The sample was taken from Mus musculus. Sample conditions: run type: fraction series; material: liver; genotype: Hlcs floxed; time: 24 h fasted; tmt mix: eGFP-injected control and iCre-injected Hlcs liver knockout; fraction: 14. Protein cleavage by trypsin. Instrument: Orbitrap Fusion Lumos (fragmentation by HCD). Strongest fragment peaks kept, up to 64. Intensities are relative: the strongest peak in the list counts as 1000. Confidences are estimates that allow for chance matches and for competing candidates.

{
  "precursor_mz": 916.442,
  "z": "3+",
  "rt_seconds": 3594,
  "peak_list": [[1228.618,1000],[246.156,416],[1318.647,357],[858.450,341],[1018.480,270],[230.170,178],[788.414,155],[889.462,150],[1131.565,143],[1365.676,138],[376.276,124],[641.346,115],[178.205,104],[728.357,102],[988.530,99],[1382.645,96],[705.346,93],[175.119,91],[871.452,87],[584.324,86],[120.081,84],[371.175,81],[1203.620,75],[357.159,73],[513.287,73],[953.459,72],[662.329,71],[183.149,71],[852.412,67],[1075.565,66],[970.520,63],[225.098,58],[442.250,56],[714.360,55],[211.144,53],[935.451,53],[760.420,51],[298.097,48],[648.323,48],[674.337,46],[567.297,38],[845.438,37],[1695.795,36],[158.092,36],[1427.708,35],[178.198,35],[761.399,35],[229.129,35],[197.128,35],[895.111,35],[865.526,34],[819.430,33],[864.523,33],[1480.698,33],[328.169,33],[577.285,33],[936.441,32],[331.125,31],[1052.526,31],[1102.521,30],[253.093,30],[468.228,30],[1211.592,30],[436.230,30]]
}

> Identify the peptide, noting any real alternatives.
1. [TMT6plex]-M[Oxidation]EAAGFTVSGADHPIC[Carbamidomethyl]PVMLGDAR, probability 99%

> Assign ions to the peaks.
1228.62: y11
246.16: y2
1318.65: b12-CH4SO
858.45: y8
1018.48: y9
230.17: whole tag
788.41: b6-CH4SO
889.46: b7-CH4SO
1131.57: y10
1365.68: y12
641.35: b5-CH4SO
988.53: b8-CH4SO
1382.65: b12
705.35: b5
175.12: y1
584.32: b4-CH4SO
120.08: immonium F
371.18: internal-PIC[Carbamidomethyl]
1203.62: b11-CH4SO
357.16: internal-C[Carbamidomethyl]PV
513.29: b3-CH4SO
953.46: b7
662.33: y6
183.15: internal-PI-CO
852.41: b6
1075.57: b9-CH4SO
225.10: internal-DH-CO
442.25: b2-CH4SO
211.14: internal-PI
935.45: b7-H2O
648.32: b4
674.34: y12-H2O 2+
567.30: internal-PIC[Carbamidomethyl]PV
1695.80: y16
158.09: y1-NH3
761.40: y7
229.13: y2-NH3
197.13: internal-PV
895.11: p-CH4SO 3+
1480.70: y13
328.17: internal-PVM
577.29: b3
936.44: b16-H2O 2+
331.13: internal-SGAD
1052.53: b8
253.09: internal-DH
468.23: internal-PIC[Carbamidomethyl]P
1211.59: y11-NH3

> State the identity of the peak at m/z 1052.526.
The m/z 1052.526 peak is b8, meaning the first 8 residues (MEAAGFTV), charge 1+.

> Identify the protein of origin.
2-amino-3-ketobutyrate coenzyme A ligase, mitochondrial (Gcat, O88986), residues 331 to 354.

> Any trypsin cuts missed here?
None were missed.

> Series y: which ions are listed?
y1, y2, y6, y7, y8, y9, y10, y11, y12, y13 and y16.